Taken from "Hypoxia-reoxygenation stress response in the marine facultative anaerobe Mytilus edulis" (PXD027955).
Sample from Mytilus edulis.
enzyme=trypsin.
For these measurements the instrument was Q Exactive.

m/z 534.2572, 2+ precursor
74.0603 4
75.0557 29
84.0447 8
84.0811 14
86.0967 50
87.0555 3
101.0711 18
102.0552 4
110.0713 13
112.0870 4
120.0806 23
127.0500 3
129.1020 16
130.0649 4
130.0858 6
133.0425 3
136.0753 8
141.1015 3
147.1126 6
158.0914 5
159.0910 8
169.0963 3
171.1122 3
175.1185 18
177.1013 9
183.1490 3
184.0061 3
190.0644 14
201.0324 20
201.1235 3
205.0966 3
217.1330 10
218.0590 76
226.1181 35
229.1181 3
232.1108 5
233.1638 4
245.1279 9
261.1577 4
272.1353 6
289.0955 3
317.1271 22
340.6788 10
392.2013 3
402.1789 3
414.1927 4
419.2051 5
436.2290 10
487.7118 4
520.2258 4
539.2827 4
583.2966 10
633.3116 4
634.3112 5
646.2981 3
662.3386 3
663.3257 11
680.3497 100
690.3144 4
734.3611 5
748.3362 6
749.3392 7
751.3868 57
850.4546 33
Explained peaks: 175.1185 y1 +R, 436.2290 y3 +FN, 583.2966 y4 +F, 680.3497 y5 +P, 340.6788 y5^2, 751.3868 y6 +A, 850.4546 y7 +V, 218.0590 b2 +GC[+57.0215], 317.1271 b3 +V, 158.0914 y1-NH3, 272.1353 y2-NH3, 419.2051 y3-NH3, 663.3257 y5-NH3, 734.3611 y6-NH3, 190.0644 a2, 141.1015 int(AP-CO), 169.0963 int(AP), 171.1122 int(VA), 217.1330 int(PF-CO), 245.1279 int(PF), 87.0555 Imm-N, 112.0870 Imm-R-NH3, 120.0806 Imm-F, 133.0425 Imm-C(cam)
First choice: GC[+57.0215]VAPFFNR
Conf.: 99%
Competing matches: none
PTMs: carbamidomethylation on C2 | Elemental formula: C48H70N14O12S | Monoisotopic mass: 1066.5018 Da | Cleavages seen: 6 of 8 | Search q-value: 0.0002